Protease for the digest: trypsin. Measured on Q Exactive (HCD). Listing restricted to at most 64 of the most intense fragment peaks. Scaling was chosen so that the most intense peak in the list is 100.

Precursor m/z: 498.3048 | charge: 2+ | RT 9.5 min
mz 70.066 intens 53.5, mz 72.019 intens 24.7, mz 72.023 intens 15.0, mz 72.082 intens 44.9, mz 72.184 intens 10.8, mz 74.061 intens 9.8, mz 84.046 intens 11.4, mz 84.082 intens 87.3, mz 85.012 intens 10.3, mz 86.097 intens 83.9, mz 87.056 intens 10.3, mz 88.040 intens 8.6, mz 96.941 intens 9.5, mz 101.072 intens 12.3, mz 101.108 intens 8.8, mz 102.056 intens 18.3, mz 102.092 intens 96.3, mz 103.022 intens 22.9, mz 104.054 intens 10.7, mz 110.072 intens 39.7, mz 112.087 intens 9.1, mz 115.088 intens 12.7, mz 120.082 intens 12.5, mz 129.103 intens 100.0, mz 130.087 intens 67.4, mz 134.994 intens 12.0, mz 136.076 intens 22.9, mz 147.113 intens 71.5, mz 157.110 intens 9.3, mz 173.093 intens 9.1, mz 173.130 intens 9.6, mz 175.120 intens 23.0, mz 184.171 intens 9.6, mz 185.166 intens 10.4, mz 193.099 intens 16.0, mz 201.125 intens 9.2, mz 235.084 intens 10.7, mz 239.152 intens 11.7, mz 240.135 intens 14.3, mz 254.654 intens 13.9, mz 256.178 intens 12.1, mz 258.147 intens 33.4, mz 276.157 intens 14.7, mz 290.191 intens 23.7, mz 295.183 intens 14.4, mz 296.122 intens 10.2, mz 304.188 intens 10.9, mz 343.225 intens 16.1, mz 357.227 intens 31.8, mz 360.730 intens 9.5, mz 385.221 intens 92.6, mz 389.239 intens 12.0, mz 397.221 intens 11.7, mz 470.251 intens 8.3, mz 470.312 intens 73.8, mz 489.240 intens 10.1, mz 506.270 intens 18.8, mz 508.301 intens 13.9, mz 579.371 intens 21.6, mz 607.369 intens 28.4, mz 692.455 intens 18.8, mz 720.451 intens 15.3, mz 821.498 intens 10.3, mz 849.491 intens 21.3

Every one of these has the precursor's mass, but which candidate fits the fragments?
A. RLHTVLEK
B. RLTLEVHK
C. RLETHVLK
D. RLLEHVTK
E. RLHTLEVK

The answer is A. Matched b and y fragment ions: 11 for A, 2 for B, 2 for C, 2 for D and 5 for E.

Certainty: 99%
Annotated peaks: 72.08 is immonium V | 74.06 is immonium T | 84.05 is immonium E-H2O | 84.08 is immonium K-NH3 | 86.10 is immonium L/I | 101.11 is immonium K | 102.06 is immonium E | 110.07 is immonium H | 112.09 is immonium R-NH3 | 129.10 is y_1-H2O | 130.09 is y_1-NH3 | 147.11 is y_1 | 254.65 is b_4^2 | 258.15 is y_2-H2O | 276.16 is y_2 | 295.18 is y_5^2 | 304.19 is b_5^2 | 360.73 is b_6^2 | 389.24 is y_3 | 508.30 is b_4 | 579.37 is a_5 | 607.37 is b_5 | 692.46 is a_6 | 720.45 is b_6 | 821.50 is y_7-H2O | 849.49 is b_7